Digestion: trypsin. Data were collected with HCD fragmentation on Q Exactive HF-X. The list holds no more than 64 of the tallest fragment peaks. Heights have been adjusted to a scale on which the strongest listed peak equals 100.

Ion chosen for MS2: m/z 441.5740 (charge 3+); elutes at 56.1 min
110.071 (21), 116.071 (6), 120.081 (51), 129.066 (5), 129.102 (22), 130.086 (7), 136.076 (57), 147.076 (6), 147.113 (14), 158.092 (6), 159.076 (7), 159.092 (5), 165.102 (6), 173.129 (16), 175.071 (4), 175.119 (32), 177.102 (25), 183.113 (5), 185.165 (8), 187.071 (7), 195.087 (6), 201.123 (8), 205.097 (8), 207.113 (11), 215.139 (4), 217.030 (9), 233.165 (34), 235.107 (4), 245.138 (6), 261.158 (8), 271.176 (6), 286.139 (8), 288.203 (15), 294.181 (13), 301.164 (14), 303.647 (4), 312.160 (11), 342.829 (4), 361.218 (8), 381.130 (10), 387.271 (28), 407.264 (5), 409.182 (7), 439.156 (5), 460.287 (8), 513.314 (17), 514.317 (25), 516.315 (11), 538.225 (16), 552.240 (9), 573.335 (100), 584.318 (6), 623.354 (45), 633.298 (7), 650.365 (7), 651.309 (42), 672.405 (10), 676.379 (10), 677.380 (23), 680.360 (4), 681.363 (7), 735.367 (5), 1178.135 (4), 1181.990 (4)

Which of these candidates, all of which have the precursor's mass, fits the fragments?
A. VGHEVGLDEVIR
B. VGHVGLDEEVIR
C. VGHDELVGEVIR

It is C, VGHDELVGEVIR.

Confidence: high
What each peak is: 573.335 -> y5, 651.309 -> b6, 175.119 -> y1, 387.271 -> y3, 129.102 -> a2, 110.071 -> imm H, 538.225 -> b5, 288.203 -> y2, 516.315 -> y4, 672.405 -> y6, 205.097 -> b4++, 286.139 -> internal VGE, 409.182 -> b4, 633.298 -> b6-H2O, 271.176 -> y2-NH3, 158.092 -> y1-NH3, 439.156 -> internal GHDE